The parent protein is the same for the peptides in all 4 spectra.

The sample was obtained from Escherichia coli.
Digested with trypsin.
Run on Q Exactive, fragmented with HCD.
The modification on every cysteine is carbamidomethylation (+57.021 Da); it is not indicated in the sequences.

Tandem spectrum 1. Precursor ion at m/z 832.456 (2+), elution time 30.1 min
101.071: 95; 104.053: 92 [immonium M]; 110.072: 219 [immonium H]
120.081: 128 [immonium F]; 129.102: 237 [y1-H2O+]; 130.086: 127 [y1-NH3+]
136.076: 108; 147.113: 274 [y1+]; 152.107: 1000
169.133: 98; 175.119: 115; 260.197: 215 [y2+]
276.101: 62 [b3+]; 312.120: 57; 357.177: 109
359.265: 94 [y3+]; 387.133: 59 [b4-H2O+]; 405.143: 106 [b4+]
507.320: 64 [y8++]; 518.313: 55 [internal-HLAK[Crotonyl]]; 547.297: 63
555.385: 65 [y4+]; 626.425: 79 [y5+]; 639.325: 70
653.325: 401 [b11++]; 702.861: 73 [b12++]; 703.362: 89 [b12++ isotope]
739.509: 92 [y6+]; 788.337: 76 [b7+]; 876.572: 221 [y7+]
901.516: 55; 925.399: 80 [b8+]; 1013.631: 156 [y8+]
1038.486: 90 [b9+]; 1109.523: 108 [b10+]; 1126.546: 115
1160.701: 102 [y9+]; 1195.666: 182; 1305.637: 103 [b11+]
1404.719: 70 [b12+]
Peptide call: MGSEVFHHLAK[Crotonyl]VLK
How sure: secure, 99%

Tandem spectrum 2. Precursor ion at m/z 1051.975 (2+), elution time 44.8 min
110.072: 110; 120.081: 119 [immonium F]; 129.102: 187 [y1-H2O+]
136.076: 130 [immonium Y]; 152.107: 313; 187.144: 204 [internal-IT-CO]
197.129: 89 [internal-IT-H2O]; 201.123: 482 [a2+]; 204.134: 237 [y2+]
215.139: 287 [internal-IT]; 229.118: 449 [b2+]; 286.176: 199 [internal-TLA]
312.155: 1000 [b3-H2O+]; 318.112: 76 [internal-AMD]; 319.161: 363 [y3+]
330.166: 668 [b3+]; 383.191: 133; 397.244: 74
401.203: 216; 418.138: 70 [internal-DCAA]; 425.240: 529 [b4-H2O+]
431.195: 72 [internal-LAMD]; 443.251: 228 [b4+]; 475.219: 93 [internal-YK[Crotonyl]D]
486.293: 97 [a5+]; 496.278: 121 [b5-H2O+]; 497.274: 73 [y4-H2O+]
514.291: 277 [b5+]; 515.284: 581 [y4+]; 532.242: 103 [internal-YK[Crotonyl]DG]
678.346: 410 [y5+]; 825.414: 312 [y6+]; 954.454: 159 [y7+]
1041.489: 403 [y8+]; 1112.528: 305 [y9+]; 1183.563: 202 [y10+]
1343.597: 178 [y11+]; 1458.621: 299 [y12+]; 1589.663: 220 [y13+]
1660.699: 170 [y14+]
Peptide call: DITLAMDCAASEFYK[Crotonyl]DGK
How sure: secure, 99%

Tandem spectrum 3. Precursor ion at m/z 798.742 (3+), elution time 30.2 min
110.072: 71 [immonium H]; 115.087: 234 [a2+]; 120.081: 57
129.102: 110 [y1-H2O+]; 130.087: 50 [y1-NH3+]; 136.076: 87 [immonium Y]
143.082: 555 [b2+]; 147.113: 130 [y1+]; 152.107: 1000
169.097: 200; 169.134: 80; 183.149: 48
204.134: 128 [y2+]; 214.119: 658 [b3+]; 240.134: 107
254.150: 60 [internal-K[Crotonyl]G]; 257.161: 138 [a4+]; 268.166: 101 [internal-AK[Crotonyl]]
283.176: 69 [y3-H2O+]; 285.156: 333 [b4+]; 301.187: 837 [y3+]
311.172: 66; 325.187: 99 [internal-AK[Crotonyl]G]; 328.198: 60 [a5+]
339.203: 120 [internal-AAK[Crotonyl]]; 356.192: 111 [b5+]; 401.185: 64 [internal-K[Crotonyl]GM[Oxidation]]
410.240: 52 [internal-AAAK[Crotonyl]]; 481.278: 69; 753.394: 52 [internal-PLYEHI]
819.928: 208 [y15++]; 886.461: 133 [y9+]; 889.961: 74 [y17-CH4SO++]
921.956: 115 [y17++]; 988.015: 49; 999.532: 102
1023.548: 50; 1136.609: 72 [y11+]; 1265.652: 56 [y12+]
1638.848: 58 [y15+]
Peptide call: AAAAAK[Crotonyl]GM[Oxidation]PLYEHIAELNGTPGK
How sure: secure, 99%

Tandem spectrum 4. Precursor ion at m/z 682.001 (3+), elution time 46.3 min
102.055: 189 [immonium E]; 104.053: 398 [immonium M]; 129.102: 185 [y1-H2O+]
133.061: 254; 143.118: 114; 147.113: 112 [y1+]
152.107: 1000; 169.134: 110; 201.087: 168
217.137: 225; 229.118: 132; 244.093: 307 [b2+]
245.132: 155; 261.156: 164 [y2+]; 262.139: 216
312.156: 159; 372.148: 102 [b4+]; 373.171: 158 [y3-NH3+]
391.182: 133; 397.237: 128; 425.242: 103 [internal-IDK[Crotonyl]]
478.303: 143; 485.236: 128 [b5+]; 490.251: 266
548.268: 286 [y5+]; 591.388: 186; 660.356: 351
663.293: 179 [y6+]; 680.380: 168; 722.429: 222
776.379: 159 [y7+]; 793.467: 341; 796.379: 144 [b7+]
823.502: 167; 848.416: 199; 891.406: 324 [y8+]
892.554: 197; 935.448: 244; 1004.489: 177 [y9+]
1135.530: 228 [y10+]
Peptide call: DQAGIDK[Crotonyl]IMIDLDGTENK
How sure: secure, 99%

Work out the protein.
Enolase (eno, P0A6Q1).

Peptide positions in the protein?
DQAGIDKIMIDLDGTENK (86-103), AAAAAKGMPLYEHIAELNGTPGK (121-143), MGSEVFHHLAKVLK (185-198), DITLAMDCAASEFYKDGK (240-257).

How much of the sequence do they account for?
The peptides include 73 of the 432 residues of the protein (17%).